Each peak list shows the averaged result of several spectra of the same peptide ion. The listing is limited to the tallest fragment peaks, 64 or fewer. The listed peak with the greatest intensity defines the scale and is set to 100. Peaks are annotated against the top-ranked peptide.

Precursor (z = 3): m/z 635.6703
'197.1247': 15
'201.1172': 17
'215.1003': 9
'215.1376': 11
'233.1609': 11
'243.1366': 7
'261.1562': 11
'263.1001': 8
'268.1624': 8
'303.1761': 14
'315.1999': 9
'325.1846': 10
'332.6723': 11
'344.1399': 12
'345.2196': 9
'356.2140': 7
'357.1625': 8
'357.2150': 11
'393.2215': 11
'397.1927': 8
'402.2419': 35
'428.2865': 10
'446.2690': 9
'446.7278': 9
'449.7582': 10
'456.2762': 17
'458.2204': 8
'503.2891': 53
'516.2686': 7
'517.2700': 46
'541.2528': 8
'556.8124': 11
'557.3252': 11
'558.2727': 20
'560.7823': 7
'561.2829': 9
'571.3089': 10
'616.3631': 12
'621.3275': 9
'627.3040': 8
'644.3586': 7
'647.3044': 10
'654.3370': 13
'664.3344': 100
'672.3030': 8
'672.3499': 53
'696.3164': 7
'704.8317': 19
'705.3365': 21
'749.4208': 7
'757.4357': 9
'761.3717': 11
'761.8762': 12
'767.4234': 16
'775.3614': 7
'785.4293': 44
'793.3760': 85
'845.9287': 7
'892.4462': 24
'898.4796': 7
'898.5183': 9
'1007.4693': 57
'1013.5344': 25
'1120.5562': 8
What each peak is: [(197.1247, "b2-H2O"), (215.1003, "internal DV"), (215.1376, "b2"), (263.1001, "internal FD"), (268.1624, "b3-H2O"), (303.1761, "y2"), (325.1846, "b4-H2O"), (332.6723, "y5++"), (344.1399, "internal DVE"), (397.1927, "y6++"), (402.2419, "y3"), (428.2865, "a5"), (446.7278, "y7++"), (456.2762, "b5"), (517.2700, "y4"), (557.3252, "b6"), (560.7823, "y9++"), (561.2829, "y9++ iso1"), (644.3586, "a7"), (647.3044, "y5-NH3"), (654.3370, "b7-H2O"), (664.3344, "y5"), (672.3499, "b7"), (757.4357, "a8"), (767.4234, "b8-H2O"), (775.3614, "y6-H2O"), (785.4293, "b8"), (793.3760, "y6"), (845.9287, "y15++"), (892.4462, "y7"), (898.5183, "b9"), (1007.4693, "y8"), (1013.5344, "b10"), (1120.5562, "y9")]
Ranking:
#1 ITAGITDLIDVEFDVQR - 99%
Bonds covered: 12 of 16
Order not shown by the fragments: I1-T2, A3-I5, Q16-R17

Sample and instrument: The sample analysed here came from Zea mays. Peptides were fragmented with CID.